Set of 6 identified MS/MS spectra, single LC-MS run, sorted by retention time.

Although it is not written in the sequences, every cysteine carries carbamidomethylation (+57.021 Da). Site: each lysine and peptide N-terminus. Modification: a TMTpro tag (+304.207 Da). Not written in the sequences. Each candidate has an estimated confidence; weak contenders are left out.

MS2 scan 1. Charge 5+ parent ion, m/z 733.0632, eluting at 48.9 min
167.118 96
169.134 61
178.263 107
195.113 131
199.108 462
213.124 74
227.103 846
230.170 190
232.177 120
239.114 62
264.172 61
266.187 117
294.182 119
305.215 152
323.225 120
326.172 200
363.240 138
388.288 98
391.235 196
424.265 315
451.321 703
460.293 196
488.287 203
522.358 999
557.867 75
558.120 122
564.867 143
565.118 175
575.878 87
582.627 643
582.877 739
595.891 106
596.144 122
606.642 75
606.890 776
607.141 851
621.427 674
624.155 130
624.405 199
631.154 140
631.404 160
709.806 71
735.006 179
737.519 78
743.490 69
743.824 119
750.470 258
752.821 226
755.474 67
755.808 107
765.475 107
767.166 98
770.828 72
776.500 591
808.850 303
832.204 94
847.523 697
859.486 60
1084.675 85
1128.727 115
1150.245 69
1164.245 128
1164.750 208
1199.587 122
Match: KVVTKPKEEAPPPPVPEVAK
P(correct): 99%
Could also be: -
Bonds covered: 11 of 19
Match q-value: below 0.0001
Protein: Titin (Ttn, E9Q8N1)
Residues: 8989-9008
Assignments: y1 451.321, y2 522.358, y3 621.427, y4 750.470, y5 847.523, y5(2+) 424.265, b1 737.519, b5(2+) 735.006, b8(3+) 709.806, b9(2+) 1128.727, b9(3+) 752.821, b10(2+) 1164.245, b10(3+) 776.500, b11(3+) 808.850, int(PPV) 294.182, int(VPE) 326.172, int(PPPV) 391.235, int(PPPPV) 488.287, int(PKEEA) 859.486, whole tag 305.215, b10(2+)+i 1164.750

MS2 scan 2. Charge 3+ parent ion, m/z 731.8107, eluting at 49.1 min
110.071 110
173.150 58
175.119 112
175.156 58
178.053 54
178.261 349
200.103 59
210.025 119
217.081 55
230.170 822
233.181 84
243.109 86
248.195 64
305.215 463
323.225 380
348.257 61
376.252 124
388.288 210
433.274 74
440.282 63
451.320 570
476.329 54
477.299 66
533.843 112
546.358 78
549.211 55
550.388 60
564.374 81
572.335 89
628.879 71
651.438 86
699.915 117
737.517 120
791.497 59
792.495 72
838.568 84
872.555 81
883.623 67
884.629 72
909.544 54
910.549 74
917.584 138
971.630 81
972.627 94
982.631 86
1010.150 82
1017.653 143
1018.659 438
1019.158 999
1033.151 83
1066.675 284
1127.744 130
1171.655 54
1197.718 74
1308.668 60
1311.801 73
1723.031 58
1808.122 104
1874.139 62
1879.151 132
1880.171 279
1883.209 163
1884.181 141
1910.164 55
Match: KTLDMIKK
P(correct): 99%
Could also be: -
Bonds covered: 7 of 7
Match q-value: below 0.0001
Protein: Endoplasmin (Hsp90b1, P08113)
Residues: 467-474
Assignments: y1 451.320, y2 883.623, y4 1127.744, y4(2+) 564.374, b1 737.517, b2 838.568, b3(2+) 476.329, b4 1066.675, b4(2+) 533.843, b5 1197.718, whole tag 305.215, y2+i 884.629

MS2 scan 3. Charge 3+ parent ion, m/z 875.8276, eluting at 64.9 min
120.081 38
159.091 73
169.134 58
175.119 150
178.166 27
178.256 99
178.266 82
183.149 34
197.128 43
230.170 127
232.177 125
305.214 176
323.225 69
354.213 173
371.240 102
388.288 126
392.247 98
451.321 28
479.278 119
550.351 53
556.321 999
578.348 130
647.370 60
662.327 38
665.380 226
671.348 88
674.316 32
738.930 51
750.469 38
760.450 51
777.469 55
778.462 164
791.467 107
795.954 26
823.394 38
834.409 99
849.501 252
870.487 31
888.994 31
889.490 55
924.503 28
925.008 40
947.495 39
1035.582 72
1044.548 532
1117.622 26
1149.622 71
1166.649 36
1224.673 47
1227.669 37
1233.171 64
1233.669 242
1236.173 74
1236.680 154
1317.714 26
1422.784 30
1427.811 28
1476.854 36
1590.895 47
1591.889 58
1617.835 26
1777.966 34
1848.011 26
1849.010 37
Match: SSVSLAWNKPIYDGGAPVR
P(correct): 99%
Could also be: -
Bonds covered: 15 of 18
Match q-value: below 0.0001
Protein: Titin (Ttn, A2ASS6)
Residues: 26806-26824
Assignments: y1 175.119, y3 371.240, y6 556.321, y7 671.348, y8 834.409, y9 947.495, y10 1044.548, y11 1476.854, y11(2+) 738.930, y12 1590.895, y12(2+) 795.954, y13(2+) 888.994, y14 1848.011, y14(2+) 924.503, y18(2+) 1117.622, b1 392.247, b2 479.278, b3 578.348, b4 665.380, b5 778.462, b6 849.501, b7 1035.582, b8 1149.622, b9(2+) 791.467, y3-NH3 354.213, b4-H2O 647.370, b5-H2O 760.450, a3 550.351, a5 750.469, int(PV-CO) 169.134, int(PV) 197.128, imm. W 159.091, whole tag 305.214, y13(2+)+i 889.490, y14(2+)+i 925.008, y12+i 1591.889, y14+i 1849.010

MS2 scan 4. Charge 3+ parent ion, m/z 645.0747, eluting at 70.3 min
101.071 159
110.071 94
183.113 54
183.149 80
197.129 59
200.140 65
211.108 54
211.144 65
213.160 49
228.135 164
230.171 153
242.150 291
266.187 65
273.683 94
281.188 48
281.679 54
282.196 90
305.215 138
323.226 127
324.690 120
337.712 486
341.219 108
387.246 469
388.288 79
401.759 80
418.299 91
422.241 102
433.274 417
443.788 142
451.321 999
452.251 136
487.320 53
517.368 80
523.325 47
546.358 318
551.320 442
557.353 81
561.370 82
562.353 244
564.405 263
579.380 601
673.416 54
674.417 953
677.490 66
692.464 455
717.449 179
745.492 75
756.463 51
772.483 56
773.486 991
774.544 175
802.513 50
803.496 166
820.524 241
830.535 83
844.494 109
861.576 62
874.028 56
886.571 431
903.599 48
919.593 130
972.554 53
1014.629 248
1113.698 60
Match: QIQVLQVQLQK
P(correct): 99%
Could also be: -
Bonds covered: 10 of 10
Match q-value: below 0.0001
Protein: Sarcolemmal membrane-associated protein (Slmap, Q3URD3)
Residues: 561-571
Assignments: y1 451.321, y2 579.380, y3 692.464, y4 820.524, y5 919.593, b1 433.274, b2 546.358, b3 674.417, b4 773.486, b5 886.571, b6 1014.629, b7 1113.698, y2-H2O 561.370, y2-NH3 562.353, y2-NH3(2+) 281.679, y4-H2O 802.513, y4-NH3 803.496, b4-NH3 756.463, a4 745.492, int(QV-CO) 200.140, int(VL) 213.160, int(QV) 228.135, int(IQ) 242.150, int(IQV) 341.219, imm. Q 101.071, whole tag 305.215

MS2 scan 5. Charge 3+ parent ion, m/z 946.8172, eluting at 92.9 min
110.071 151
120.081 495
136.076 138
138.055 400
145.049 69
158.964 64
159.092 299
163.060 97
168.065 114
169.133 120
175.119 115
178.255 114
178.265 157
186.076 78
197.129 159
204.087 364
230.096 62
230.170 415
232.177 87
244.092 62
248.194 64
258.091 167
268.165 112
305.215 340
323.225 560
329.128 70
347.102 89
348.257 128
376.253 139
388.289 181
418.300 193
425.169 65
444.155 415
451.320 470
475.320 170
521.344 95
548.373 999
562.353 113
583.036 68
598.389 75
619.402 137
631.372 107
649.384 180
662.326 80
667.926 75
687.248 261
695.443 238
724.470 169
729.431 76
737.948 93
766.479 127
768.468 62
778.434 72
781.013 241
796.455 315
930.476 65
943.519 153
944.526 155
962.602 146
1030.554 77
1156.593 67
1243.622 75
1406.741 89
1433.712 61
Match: AVSSFFSGSCVPCADPVAFPK
P(correct): 99%
Could also be: -
Bonds covered: 13 of 20
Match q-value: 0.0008
Assignments: y1 451.320, y2 548.373, y3 695.443, y4 766.479, y6 962.602, b1 376.253, b2 475.320, b3 562.353, b4 649.384, b5 796.455, b6 943.519, b7 1030.554, b11 1433.712, b4-H2O 631.372, b9-H2O 1156.593, a1 348.257, int(PVA) 268.165, int(PCA) 329.128, int(CAD) 347.102, int(PCAD) 444.155, imm. F 120.081, whole tag 305.215, b6+i 944.526

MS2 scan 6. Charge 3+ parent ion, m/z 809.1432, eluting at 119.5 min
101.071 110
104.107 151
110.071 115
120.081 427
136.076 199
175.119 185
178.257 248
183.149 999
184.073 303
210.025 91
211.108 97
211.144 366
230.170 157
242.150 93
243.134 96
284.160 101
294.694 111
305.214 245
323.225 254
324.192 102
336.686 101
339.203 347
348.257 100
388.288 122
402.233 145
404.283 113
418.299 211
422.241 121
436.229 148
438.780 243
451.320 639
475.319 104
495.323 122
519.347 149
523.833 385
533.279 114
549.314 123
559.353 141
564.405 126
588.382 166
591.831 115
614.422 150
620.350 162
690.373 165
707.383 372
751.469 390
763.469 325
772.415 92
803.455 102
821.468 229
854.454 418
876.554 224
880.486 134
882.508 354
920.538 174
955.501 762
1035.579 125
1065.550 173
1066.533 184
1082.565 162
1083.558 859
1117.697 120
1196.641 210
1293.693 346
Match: LTPFILGALIAMYEHK
P(correct): 99%
Could also be: -
Bonds covered: 9 of 15
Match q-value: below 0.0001
Protein: Glucose-6-phosphate isomerase (Gpi, P06745)
Residues: 482-497
Assignments: y1 451.320, y2 588.382, y2(2+) 294.694, y4 880.486, y6 1082.565, b1 418.299, b2 519.347, b4 763.469, b5 876.554, b8 1117.697, int(LGA) 242.150, imm. H 110.071, imm. F 120.081, imm. Y 136.076, whole tag 305.214

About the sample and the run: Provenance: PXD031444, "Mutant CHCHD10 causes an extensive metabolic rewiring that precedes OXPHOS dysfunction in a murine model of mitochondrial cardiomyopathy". The sample comes from Mus musculus. Recorded for this sample: material: heart. The enzyme used for digestion was trypsin. Spectra were acquired by HCD fragmentation; the instrument was Orbitrap Fusion Lumos.